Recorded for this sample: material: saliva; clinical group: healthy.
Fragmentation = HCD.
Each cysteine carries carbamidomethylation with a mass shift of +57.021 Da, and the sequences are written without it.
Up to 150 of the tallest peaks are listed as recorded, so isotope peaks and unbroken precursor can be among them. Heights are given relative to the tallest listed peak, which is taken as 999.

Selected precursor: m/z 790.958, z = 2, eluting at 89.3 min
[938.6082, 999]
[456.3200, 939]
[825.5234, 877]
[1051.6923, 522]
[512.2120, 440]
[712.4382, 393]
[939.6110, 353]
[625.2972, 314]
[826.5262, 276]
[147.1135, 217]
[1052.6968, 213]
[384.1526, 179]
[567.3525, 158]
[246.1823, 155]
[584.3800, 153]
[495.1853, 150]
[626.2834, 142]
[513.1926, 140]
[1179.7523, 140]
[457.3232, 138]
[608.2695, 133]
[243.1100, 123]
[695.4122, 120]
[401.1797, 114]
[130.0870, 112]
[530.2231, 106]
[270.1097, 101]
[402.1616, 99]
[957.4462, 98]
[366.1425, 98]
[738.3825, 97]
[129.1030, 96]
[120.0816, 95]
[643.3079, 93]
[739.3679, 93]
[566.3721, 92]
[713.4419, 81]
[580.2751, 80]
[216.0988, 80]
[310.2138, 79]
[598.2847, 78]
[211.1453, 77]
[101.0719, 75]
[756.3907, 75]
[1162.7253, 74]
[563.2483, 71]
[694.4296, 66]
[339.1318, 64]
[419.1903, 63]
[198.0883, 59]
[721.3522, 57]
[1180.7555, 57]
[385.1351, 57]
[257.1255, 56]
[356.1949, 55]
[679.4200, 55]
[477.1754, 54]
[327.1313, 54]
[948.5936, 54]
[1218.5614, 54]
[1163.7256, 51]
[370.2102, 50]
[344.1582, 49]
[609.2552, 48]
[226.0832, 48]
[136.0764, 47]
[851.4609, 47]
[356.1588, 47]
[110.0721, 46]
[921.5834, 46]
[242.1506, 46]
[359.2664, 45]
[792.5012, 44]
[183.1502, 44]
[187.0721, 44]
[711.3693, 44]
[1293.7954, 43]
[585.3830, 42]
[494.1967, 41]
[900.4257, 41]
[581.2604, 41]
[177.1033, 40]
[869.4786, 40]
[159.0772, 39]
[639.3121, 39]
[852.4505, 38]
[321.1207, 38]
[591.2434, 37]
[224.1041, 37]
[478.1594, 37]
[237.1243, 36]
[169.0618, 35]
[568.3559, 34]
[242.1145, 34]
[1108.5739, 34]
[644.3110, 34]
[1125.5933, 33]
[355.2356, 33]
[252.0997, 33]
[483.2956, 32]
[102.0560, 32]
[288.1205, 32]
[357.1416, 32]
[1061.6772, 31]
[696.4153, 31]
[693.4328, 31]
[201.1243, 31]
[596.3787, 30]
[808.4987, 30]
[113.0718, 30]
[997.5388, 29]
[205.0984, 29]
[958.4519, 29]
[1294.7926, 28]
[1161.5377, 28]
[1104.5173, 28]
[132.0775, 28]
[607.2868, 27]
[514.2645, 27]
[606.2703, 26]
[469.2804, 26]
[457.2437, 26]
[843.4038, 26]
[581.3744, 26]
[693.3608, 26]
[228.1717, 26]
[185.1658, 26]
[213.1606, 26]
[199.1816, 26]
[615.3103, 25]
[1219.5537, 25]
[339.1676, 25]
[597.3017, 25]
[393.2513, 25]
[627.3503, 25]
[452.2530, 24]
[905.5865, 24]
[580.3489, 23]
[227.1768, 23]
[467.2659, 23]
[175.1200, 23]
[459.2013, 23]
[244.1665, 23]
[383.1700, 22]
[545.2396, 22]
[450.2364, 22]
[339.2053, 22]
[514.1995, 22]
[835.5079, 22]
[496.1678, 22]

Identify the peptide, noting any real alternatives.
EGTNQLLLQQPLVK
Chance of being right: 99%

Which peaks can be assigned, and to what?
{"147.11": "y(1) +K", "246.18": "y(2) +V", "359.27": "y(3) +L", "456.32": "y(4) +P", "584.38": "y(5) +Q", "712.44": "y(6) +Q", "825.52": "y(7) +L", "938.61": "y(8) +L", "1051.69": "y(9) +L", "1179.75": "y(10) +Q", "1293.80": "y(11) +N", "187.07": "b(2) +EG", "288.12": "b(3) +T", "402.16": "b(4) +N", "530.22": "b(5) +Q", "643.31": "b(6) +L", "756.39": "b(7) +L", "869.48": "b(8) +L", "997.54": "b(9) +Q", "1125.59": "b(10) +Q", "129.10": "y(1)-H2O", "130.09": "y(1)-NH3", "228.17": "y(2)-H2O", "567.35": "y(5)-NH3", "695.41": "y(6)-NH3", "808.50": "y(7)-NH3", "921.58": "y(8)-NH3", "1162.73": "y(10)-NH3", "169.06": "b(2)-H2O", "270.11": "b(3)-H2O", "384.15": "b(4)-H2O", "385.14": "b(4)-NH3", "512.21": "b(5)-H2O", "513.19": "b(5)-NH3", "625.30": "b(6)-H2O", "626.28": "b(6)-NH3", "738.38": "b(7)-H2O", "739.37": "b(7)-NH3", "851.46": "b(8)-H2O", "852.45": "b(8)-NH3", "1108.57": "b(10)-NH3", "102.06": "a(1)", "159.08": "a(2)", "615.31": "a(6)", "183.15": "PL-CO internal", "185.17": "LV-CO internal", "198.09": "TN-H2O internal", "199.18": "LL-CO internal", "211.15": "PL internal", "213.16": "LV internal", "216.10": "TN internal", "227.18": "LL internal", "242.15": "QL internal", "243.11": "NQ internal", "257.13": "QQ internal", "310.21": "PLV internal", "339.21": "QPL internal", "344.16": "TNQ internal", "355.24": "QLL internal", "356.19": "NQL internal", "370.21": "LQQ internal", "401.18": "GTNQ internal", "457.24": "TNQL internal", "467.27": "LQQP internal", "469.28": "NQLL internal", "483.30": "LLQQ internal", "101.07": "Imm-Q", "457.32": "y(4) M+1", "514.20": "b(5)-NH3 M+1", "568.36": "y(5)-NH3 M+1", "585.38": "y(5) M+1", "644.31": "b(6) M+1", "696.42": "y(6)-NH3 M+1", "713.44": "y(6) M+1", "826.53": "y(7) M+1", "939.61": "y(8) M+1", "1052.70": "y(9) M+1", "1163.73": "y(10)-NH3 M+1", "1180.76": "y(10) M+1", "1294.79": "y(11) M+1"}